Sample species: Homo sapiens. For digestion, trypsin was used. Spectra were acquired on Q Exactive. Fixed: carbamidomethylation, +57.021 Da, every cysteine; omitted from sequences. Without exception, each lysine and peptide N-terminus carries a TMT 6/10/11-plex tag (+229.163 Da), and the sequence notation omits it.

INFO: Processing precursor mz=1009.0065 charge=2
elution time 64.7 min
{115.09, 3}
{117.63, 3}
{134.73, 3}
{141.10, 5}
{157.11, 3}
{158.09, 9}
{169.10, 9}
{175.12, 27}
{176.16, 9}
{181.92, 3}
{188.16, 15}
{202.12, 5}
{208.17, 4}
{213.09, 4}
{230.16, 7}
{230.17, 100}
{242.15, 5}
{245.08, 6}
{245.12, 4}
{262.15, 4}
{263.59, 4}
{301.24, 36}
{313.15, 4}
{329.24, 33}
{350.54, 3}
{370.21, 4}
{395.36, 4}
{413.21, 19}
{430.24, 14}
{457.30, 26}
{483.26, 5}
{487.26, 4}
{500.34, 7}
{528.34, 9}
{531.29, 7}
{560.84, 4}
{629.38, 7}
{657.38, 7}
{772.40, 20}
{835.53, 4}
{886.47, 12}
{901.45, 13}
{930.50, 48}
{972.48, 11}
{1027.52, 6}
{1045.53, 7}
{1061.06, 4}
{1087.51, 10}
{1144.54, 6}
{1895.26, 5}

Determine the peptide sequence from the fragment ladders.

A precursor at m/z 1009.0065 with charge 2+ means a neutral mass of 2015.998 Da.

Take water plus a proton (19.018) as the start and read the y series from the C-terminus:
y1 175.12: +156.10 = R
y2 262.15: +87.03 = S
y4 430.24: +168.09 = a mass that would fit A + P
y5 531.29: +101.05 = T
y? 930.50: +399.21 = an open gap
y? 1045.53: +115.03 = maybe D
The gap from the last y ion to the whole peptide (MH+) is 971.48, which corresponds to an open gap

b series | from N-terminus | start H+ (1.007):
b1 329.24: +328.23 = V with the terminal +229.16
b2 457.30: +128.06 = Q
b3 528.34: +71.04 = A
b4 657.38: +129.04 = E
b5 772.40: +115.02 = D
b6 901.45: +129.05 = E
b7 972.48: +71.03 = A
b8 1087.51: +115.03 = maybe D
b9 1144.54: +57.03 = G

b 1144.54 plus y 531.29 differs from the neutral mass plus two protons by 342.18 = a mass that would fit R + W

Result: VQAEDEA[115.03 Da]G[342.18 Da]T[168.09 Da]SR, incomplete where a mass is shown.

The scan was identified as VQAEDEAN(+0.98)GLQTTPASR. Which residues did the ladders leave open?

115.03 = N(+0.98) (calculated 115.027)
342.18 = LQT (calculated 342.190)
168.09 = PA (calculated 168.090)
The peptide's calculated mass is 2015.996 Da.

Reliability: very strong, 99%
Explained peaks:
int(PA-CO)	141.10
y1-H2O	157.11
y1-NH3	158.09
int(PA)	169.10
y1	175.12
cleaved tag	230.17
int(LQ)	242.15
int(ED)	245.08
y2-NH3	245.12
y2	262.15
a1	301.24
b1	329.24
y4-NH3	413.21
y4	430.24
b2	457.30
a3	500.34
b3	528.34
y5	531.29
a4	629.38
b4	657.38
b5	772.40
b6	901.45
y9	930.50
b7	972.48
y10-H2O	1027.52
y10	1045.53
b8	1087.51
b9	1144.54